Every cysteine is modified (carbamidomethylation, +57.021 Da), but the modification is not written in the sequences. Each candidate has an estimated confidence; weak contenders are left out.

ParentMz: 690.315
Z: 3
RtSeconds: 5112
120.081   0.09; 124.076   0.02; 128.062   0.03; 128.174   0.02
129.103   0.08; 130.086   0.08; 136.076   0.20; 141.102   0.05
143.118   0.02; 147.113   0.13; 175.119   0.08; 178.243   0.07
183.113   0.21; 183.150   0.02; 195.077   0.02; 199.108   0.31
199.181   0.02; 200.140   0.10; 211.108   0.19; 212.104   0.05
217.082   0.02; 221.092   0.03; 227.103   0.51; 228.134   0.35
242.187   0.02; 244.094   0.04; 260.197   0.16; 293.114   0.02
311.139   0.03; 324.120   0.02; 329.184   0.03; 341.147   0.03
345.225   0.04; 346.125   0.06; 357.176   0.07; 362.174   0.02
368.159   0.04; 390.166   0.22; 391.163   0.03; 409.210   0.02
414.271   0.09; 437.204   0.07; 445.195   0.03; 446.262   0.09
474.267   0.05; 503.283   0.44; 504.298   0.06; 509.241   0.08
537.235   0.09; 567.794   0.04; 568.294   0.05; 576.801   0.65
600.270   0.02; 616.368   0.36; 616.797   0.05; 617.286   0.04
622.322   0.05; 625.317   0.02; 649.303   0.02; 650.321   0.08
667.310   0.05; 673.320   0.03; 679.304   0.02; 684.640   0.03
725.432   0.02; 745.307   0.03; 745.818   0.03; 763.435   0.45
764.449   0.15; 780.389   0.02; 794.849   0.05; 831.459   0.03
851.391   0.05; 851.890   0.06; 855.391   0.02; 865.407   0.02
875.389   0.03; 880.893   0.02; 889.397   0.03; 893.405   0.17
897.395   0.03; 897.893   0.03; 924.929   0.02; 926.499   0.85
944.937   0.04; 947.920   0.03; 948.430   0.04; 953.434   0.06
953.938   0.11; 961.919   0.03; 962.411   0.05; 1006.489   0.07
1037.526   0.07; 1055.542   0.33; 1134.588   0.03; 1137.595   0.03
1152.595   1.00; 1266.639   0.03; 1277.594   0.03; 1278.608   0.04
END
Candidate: no peptide assigned

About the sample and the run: Organism(s): Moorella thermoacetica ATCC 39073. Sample conditions: strain: ATCC 39073. The proteins had been digested by trypsin. Precursors were fragmented using HCD; instrument: Orbitrap Fusion Lumos.